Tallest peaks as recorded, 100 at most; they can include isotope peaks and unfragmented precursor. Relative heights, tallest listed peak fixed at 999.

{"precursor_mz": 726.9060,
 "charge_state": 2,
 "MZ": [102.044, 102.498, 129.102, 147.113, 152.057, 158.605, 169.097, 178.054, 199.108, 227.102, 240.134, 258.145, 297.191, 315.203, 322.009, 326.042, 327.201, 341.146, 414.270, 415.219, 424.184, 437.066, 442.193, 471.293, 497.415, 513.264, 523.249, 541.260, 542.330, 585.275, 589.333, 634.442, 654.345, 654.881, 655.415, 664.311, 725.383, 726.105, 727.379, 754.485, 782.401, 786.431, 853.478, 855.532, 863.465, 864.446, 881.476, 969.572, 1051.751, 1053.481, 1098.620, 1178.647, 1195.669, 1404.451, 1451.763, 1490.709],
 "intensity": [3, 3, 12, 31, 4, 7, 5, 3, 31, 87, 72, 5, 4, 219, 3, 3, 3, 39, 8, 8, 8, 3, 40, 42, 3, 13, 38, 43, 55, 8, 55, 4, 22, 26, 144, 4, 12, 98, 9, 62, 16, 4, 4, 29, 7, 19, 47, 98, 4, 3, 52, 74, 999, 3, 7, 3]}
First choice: GSIPENTVIAGVPAK (high, 99%)
Molecular formula: C64H109N17O21; Calculated monoisotopic mass: 1451.7984 Da; Error: -0.7 ppm; Intensity explained: 86%; Bond coverage: 12 of 14; Organism: Escherichia coli; Neutral mass: 1451.797 Da
Labelled peaks: 147.113 y1, 315.203 y3, 414.270 y4, 471.293 y5, 542.330 y6, 655.415 y7, 754.485 y8, 855.532 y9, 969.572 y10, 1098.620 y11, 1195.669 y12, 654.881 y13++, 258.145 b3, 129.102 y1-H2O, 297.191 y3-H2O, 1178.647 y12-NH3, 589.333 y12-H2O++, 240.134 b3-H2O, 169.097 int(PA), 199.108 int(PE-CO), 227.102 int(PE), 341.146 int(PEN), 442.193 int(PENT), 541.260 int(PENTV), 654.345 int(PENTVI)

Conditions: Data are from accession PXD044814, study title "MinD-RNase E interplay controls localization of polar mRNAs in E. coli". Organism(s): Escherichia coli. Experimental condition: strain: chi1488 (minicell-producing); material: minicells (cell poles); extract: anti-GFP pull-down of MS2-GFP-bound RNA, on-bead tryptic digest. Proteins were proteolysed with trypsin. Instrument used: Q Exactive Plus. Fragments with a clear isotope pattern were recalculated as singly charged ions.